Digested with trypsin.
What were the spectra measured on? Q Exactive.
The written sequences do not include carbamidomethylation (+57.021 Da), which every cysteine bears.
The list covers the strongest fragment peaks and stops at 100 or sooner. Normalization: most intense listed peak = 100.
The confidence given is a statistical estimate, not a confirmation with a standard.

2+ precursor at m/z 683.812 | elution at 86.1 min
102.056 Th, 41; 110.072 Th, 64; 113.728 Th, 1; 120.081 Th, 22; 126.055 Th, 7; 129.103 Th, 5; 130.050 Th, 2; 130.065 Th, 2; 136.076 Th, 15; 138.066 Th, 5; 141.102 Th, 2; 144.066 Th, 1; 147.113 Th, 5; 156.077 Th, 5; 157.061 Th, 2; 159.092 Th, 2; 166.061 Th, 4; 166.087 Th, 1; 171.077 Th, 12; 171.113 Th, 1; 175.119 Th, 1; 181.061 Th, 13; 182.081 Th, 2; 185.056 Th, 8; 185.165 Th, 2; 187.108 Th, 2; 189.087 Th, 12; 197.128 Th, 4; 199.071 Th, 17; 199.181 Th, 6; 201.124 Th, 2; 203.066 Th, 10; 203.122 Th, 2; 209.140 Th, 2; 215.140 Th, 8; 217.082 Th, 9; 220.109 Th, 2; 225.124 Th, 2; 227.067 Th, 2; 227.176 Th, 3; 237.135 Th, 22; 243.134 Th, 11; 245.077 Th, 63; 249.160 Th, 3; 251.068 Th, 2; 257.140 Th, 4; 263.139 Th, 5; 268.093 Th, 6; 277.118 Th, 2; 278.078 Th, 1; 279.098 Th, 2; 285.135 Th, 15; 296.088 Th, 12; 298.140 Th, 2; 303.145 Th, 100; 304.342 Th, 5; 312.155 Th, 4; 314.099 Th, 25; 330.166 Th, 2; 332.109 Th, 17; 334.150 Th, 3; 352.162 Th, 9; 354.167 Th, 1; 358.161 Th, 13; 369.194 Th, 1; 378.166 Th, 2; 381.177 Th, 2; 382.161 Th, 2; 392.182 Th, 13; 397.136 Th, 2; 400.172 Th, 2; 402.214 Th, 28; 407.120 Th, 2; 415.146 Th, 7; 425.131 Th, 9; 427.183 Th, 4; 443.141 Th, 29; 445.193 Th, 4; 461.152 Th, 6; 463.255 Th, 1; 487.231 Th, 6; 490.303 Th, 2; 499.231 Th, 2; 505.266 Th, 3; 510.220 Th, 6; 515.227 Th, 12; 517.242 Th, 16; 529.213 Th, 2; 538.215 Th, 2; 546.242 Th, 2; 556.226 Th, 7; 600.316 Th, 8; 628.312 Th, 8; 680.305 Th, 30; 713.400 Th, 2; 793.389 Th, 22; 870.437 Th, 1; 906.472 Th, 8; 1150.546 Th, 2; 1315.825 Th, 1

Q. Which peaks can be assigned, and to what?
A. 102.056 -> a1; 110.072 -> Imm-H; 120.081 -> Imm-F; 136.076 -> Imm-Y; 166.087 -> y1; 185.056 -> int SD-H2O; 189.087 -> a2; 199.071 -> b2-H2O; 199.181 -> int LL-CO; 203.066 -> int SD; 209.140 -> int VH-CO; 215.140 -> int EL-CO; 217.082 -> b2; 225.124 -> int EL-H2O; 227.067 -> int DE-H2O; 227.176 -> int LL; 237.135 -> int VH; 243.134 -> int EL; 245.077 -> int DE; 279.098 -> int YD; 285.135 -> y2-H2O; 303.145 -> y2; 314.099 -> b3-H2O; 332.109 -> b3; 352.162 -> int DVH; 358.161 -> int DEL; 378.166 -> int YDV; 392.182 -> int LYD; 402.214 -> y3; 443.141 -> b4-H2O; 445.193 -> int SDEL; 461.152 -> b4; 499.231 -> y4-H2O; 505.266 -> int LLYD; 515.227 -> int YDVH; 517.242 -> y4; 556.226 -> b5-H2O; 680.305 -> y5; 793.389 -> y6; 906.472 -> y7; 1150.546 -> y9

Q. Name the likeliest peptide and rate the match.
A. ESDELLYDVHF
Confidence: secure, 99%